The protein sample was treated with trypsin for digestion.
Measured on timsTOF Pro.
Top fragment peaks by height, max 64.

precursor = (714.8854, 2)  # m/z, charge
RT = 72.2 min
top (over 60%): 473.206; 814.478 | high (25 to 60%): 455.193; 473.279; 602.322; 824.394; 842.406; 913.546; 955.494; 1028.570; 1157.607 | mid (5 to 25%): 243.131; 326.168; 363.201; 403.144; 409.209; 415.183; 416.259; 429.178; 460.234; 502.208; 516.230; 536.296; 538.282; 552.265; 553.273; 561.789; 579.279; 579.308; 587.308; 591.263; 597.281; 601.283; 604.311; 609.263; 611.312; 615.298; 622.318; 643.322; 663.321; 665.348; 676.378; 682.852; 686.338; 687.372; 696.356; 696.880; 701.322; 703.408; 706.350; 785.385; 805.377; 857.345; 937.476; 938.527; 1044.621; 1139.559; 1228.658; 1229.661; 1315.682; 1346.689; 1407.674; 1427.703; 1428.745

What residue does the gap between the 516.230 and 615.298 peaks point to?
That is a gap of 99.068, so it matches valine (V) (residue mass 99.068).

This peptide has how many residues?
It has 14 residues.

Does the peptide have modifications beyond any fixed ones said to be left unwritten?
No.

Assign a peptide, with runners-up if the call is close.
LSAEDVVLEGAGLR (prob. 99%)

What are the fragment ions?
ion	m/z
internal SAED	403.144
internal AEDV	415.183
y4	416.259
y5	473.279
b5	516.230
y11 2+	579.308
b6-H2O	597.281
y6	602.322
b6	615.298
b7-H2O	696.356
y8	814.478
y9	913.546
y10	1028.570
y11	1157.607
y12	1228.658
y12 13C	1229.661
y13	1315.682